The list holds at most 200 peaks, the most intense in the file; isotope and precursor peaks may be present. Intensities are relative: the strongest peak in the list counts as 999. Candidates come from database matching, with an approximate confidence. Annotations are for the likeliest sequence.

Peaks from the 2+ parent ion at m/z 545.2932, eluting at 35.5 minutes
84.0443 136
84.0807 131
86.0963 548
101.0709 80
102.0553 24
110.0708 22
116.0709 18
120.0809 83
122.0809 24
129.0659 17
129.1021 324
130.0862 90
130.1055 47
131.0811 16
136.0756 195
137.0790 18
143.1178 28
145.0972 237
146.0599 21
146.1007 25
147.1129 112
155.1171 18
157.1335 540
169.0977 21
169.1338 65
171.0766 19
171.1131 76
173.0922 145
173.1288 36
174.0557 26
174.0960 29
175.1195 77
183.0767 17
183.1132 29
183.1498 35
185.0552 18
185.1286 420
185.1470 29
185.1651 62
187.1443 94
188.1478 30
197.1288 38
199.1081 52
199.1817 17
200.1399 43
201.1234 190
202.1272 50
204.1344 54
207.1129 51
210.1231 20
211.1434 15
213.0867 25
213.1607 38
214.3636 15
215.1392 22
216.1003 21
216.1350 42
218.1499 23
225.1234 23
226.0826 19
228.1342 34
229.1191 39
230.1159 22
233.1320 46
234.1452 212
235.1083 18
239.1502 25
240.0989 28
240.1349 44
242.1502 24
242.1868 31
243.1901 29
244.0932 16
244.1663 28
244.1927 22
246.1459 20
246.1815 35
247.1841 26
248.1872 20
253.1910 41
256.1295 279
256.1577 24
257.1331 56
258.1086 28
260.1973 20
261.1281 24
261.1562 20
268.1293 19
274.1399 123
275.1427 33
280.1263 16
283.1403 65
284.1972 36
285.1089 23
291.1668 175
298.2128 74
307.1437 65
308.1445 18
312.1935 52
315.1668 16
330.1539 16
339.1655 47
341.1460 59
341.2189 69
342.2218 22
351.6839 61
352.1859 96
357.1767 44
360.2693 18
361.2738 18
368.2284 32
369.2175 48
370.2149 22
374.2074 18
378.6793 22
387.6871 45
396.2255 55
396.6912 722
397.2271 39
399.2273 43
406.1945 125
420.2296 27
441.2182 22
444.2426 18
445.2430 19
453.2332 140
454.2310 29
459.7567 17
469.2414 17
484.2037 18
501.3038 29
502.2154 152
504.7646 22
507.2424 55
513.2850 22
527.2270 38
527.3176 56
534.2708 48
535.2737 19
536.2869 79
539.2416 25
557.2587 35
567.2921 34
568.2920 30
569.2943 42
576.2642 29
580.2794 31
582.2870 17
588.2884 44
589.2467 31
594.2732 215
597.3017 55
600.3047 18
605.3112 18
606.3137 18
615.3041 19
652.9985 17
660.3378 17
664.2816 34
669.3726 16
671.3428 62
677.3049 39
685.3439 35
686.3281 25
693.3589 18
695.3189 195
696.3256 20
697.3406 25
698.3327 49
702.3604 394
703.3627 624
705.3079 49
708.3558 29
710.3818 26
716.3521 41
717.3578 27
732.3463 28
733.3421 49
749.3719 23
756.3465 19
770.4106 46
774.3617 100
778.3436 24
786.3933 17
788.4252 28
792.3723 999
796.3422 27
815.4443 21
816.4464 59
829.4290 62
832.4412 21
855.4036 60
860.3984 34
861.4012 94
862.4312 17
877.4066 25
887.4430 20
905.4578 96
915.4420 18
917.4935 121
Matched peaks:
- y1 +K, 147.1129
- y2 +G, 204.1344
- y3 +S, 291.1668
- y4 +N(+0.98), 406.1945
- y5 +T, 507.2424
- y6 +S, 594.2732
- y7 +T, 695.3189
- y8 +P, 792.3723
- y8 2+, 396.6912
- y9 +L, 905.4578
- y9 2+, 453.2332
- b2 +AL, 185.1286
- b3 +L, 298.2128
- y1-H2O, 129.1021
- y1-NH3, 130.0862
- y3-NH3, 274.1399
- y6-H2O, 576.2642
- y7-H2O, 677.3049
- y8-H2O, 774.3617
- y8-H2O 2+, 387.6871
- y9-H2O, 887.4430
- a2, 157.1335
- prec-H2O 2+, 536.2869
- PT-CO internal, 171.1131
- LP-CO internal, 183.1498
- PT internal, 199.1081
- LP internal, 211.1434
- LPT internal, 312.1935
- LPTS internal, 399.2273
- PTSTN(+0.98) internal, 502.2154
- PTSTN(+0.98)S internal, 589.2467
- Imm-K-NH3, 84.0807
- Imm-L/I, 86.0963
- y1-H2O M+1, 130.1055
- y3-NH3 M+1, 275.1427
- y7 M+1, 696.3256
Top candidate: ALLPTSTN(+0.98)SGK, confident, 99%
PTMs: deamidation on N8 | Molecular formula: C46H80N12O18 | Calculated mass: 1088.5714 Da | Error: +0.5 ppm | Intensity explained: 44% | Bond coverage: 9 of 10 | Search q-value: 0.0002 | Taxon: Pisum sativum | Observed mass: 1088.572 Da | Residues the ladder does not order: A1-L2

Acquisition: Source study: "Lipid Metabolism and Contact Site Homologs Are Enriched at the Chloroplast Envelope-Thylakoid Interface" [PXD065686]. The sample under study is from Lathyrus oleraceus. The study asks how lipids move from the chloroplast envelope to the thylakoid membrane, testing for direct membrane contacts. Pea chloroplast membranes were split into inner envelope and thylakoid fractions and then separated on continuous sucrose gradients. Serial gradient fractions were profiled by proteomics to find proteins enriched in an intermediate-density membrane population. The sample: material: chloroplast membrane fraction; extract: sucrose gradient membrane fraction, in-gel tryptic digest. The peptides result from digestion with trypsin. Tandem mass spectra were obtained on Orbitrap Eclipse.